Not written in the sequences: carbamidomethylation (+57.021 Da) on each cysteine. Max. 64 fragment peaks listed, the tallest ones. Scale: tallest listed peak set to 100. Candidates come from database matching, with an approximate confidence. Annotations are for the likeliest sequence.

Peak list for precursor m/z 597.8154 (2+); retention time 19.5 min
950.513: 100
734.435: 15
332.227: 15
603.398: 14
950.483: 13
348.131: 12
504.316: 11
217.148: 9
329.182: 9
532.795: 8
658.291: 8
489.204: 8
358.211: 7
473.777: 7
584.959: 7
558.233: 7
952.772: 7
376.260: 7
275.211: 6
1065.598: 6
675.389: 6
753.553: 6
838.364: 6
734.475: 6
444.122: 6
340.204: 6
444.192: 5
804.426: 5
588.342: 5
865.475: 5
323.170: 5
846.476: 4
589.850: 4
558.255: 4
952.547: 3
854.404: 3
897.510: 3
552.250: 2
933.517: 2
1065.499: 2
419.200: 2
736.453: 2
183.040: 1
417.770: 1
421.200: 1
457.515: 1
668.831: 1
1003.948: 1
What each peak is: {"y2": 275.211, "y3": 376.260, "y4": 504.316, "y5": 603.398, "y6": 734.435, "y8": 950.483}
Peptide matches:
#1 MISEMVQTKK - 0.90
Elemental formula: C50H91N13O16S2
Explained intensity: 18%
Cleavages seen: 6 of 9
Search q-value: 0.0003
Taxon: Arabidopsis thaliana
Precursor neutral mass: 1193.616 Da
Order not fixed by the main ion series: M1-I2, S3-E4

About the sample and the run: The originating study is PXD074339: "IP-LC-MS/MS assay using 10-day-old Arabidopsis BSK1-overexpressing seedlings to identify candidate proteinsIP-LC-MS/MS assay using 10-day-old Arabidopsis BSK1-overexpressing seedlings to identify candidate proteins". The analysed material came from Arabidopsis thaliana. Sample conditions: material: seedlings; time: 10 days; extract: anti-GFP immunoprecipitation. Protease for the digest: trypsin. Mass spectrometer timsTOF Pro, fragmentation CID.